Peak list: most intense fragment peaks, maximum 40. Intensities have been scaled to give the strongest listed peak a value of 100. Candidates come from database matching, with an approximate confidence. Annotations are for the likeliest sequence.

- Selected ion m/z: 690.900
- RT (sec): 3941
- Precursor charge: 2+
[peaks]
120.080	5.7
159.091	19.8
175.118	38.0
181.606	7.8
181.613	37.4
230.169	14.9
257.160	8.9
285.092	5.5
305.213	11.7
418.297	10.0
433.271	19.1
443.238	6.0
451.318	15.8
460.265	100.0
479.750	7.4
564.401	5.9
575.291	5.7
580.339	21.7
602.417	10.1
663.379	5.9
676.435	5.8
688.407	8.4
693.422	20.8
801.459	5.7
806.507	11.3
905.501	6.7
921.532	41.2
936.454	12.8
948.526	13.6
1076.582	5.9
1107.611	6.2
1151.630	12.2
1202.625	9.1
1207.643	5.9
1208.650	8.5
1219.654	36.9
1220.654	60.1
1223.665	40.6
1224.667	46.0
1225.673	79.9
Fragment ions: {"175.118": "y1 +R", "460.265": "y3 +WV", "575.291": "y4 +D", "801.459": "y6 +LI", "948.526": "y7 +F", "433.271": "b1 +[TMTpro]-Q", "580.339": "b2 +F", "693.422": "b3 +L", "806.507": "b4 +I", "921.532": "b5 +D", "1107.611": "b6 +W", "257.160": "y2-NH3", "443.238": "y3-NH3", "120.080": "imm F", "159.091": "imm W", "305.213": "cleaved tag"}
Candidates:
* [TMTpro]-QFLIDWVR (99%)
Mods: a TMTpro tag on the N-terminus | Molecular formula: C60[13C]7H102N14[15N]2O15 | Theoretical neutral mass: 1379.7886 Da | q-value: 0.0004 | Source protein: ATP-dependent RNA helicase DHX29 (DHX29, Q7Z478) | Taxon: Homo sapiens

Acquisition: Origin (species): Homo sapiens. Experimental condition: material: Merkel cell carcinoma cells. Protein cleavage by trypsin. Mass spectrometer: Orbitrap Eclipse. Fragmentation method: HCD.